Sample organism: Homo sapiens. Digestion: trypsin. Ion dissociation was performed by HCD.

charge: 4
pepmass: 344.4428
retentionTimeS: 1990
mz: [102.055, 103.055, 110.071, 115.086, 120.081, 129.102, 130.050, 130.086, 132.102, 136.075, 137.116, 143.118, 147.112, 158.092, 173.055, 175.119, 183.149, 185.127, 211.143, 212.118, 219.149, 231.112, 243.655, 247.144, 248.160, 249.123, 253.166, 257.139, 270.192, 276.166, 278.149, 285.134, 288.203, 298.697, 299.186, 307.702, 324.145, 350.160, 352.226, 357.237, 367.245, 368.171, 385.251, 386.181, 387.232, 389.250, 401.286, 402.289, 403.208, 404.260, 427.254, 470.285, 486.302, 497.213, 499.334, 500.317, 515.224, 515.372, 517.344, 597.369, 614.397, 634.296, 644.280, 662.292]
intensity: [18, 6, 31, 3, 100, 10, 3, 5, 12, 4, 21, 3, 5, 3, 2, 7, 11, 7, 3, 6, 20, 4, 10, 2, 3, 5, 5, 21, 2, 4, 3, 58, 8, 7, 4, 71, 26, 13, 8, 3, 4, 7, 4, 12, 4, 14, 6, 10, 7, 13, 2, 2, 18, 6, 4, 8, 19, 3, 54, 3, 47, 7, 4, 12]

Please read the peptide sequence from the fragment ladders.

Taking the precursor at m/z 344.4428 with its charge of 4+, we get a neutral mass of 1373.742 Da.

Beginning at water plus a proton (19.018), read the y ions from the C-terminus:
y1 147.112: +128.094 = K
y2 248.160: +101.048 = T
y3 404.260: +156.100 = R
y4 517.344: +113.084 = L/I
y5 614.397: +97.053 = P
Delta mass, final y ion to intact peptide (MH+): 760.35 = residues not identified by this step

b series (read from the N-terminus; start 1.007, a proton):
b2 285.134: +284.127 = perhaps F + H (order unknown)
b3 386.181: +101.047 = T
b4 515.224: +129.043 = E
b5 662.292: +147.068 = F

Given the precursor mass, the b ion at 662.292 and the y ion at 614.397 break bonds that are 99.07 apart: V

Together the steps give <gap 284.127>TEFVPLRTK, with each open stretch written as its mass. L stands for leucine or isoleucine, which have the same mass.

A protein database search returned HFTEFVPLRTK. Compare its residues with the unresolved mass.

284.127 = HF (calculated 284.127)
Calculated mass 1373.746 Da; observed 1373.742 Da.

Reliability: very high, 99%
Ion assignments:
ion	m/z
y1	147.112
y2	248.160
y3	404.260
y4	517.344
y5	614.397
y5++	307.702
y6++	357.237
b2	285.134
b3	386.181
b4	515.224
b5	662.292
y1-H2O	129.102
y1-NH3	130.086
y3-NH3	387.232
y4-H2O	499.334
y4-NH3	500.317
y5-NH3	597.369
y5-H2O++	298.697
y5-NH3++	299.186
b3-H2O	368.171
b4-H2O	497.213
b5-H2O	644.280
a2	257.139
a5	634.296
internal-PL-CO	183.149
internal-PL	211.143
internal-FV-CO	219.149
internal-FT-H2O	231.112
internal-FV	247.144
internal-FT	249.123
internal-LR	270.192
internal-PLR	367.245
E immonium	102.055
H immonium	110.071
F immonium	120.081